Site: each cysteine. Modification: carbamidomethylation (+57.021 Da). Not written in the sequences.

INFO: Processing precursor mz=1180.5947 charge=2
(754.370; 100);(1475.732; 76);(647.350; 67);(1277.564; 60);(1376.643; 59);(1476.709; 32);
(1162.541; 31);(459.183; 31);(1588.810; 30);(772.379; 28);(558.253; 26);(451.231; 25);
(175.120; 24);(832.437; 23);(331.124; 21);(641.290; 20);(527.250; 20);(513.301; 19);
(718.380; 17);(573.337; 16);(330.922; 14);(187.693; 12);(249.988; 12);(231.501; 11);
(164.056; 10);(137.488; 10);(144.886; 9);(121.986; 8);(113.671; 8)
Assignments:
175.120  y1
451.231  y3
647.350  y5
718.380  y6
832.437  y7
1162.541  y10
1277.564  y11
1376.643  y12
1475.732  y13
1588.810  y14
331.124  b4
459.183  b5
558.253  b6
772.379  b8
641.290  b7-H2O
754.370  b8-H2O
Peptide matches:
#1 SGDAQVTIIVVDTNDNAPVFER: 0.99
Modified residues: none; Molecular formula: C101H162N28O37; Monoisotopic mass: 2359.1656 Da; Error: +3.9 ppm; Intensity explained: 78%; Bond coverage: 13 of 21; Precursor neutral mass: 2359.175 Da; Order taken from the database: S1-A4, T7-I8, T13-D15, P18-V19, F20-E21

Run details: Source species: Homo sapiens. Proteins were digested with trypsin. The data were collected using HCD fragmentation.